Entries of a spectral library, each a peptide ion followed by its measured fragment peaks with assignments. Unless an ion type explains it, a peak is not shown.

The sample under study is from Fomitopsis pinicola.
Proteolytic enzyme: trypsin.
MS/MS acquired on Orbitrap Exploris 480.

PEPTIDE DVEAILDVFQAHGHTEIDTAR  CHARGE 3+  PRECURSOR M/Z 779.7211
{120.081, 11} F immonium
{157.134, 15} internal AI-CO
{175.119, 12} y1
{185.129, 15} internal AI
{187.108, 100} a2
{201.088, 16} internal EA
{215.102, 46} b2
{229.119, 9} internal VE
{344.146, 43} b3
{347.204, 18} y3
{415.183, 52} b4
{528.265, 14} b5
{568.775, 15} y10(2+)
{741.860, 23} y13(2+)
{791.396, 21} y14(2+)
{840.399, 10} y15-NH3(2+)
{848.908, 36} y15(2+)
{905.448, 47} y16(2+)
{905.945, 61} y16(2+) iso1
{942.466, 12} y8
{961.992, 21} y17(2+)
{962.488, 27} y17(2+) iso1
{997.508, 18} y18(2+)
{999.493, 41} y9
{1053.528, 9} y19-NH3(2+)
{1062.021, 8} y19(2+)
{1062.528, 20} y19(2+) iso1
{1136.536, 26} y10
{1207.581, 16} y11
Conf.: confident

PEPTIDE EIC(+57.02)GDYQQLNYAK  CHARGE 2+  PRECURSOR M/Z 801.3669
{129.102, 27} y1-H2O
{133.043, 86} C(cam) immonium
{136.076, 45} Y immonium
{215.139, 100} a2
{218.150, 33} y2
{333.086, 65} internal C(+57.02)GD
{385.152, 23} b3-H2O
{736.391, 25} y6
{864.445, 28} y7
{1027.533, 29} y8
{1199.566, 30} y10
{1359.585, 27} y11
Conf.: confident

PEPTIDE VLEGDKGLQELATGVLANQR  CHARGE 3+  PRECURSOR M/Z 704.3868
{175.119, 21} y1
{185.165, 98} a2
{213.160, 74} b2
{243.135, 12} internal LE
{258.145, 18} internal TGV
{303.176, 10} y2
{417.224, 16} y3
{488.255, 69} y4
{535.279, 38} b10(2+)
{591.825, 10} b11(2+)
{601.339, 84} y5
{700.411, 25} y6
{757.432, 100} y7
{812.445, 14} b8
{858.480, 97} y8
{911.502, 16} y9-H2O
{912.503, 17} y9-H2O iso1
{929.516, 68} y9
{940.508, 17} b9
{940.997, 11} y18-H2O(2+)
{941.500, 18} y18-H2O(2+) iso1
{1042.600, 15} y10
{1069.550, 58} b10
Conf.: confident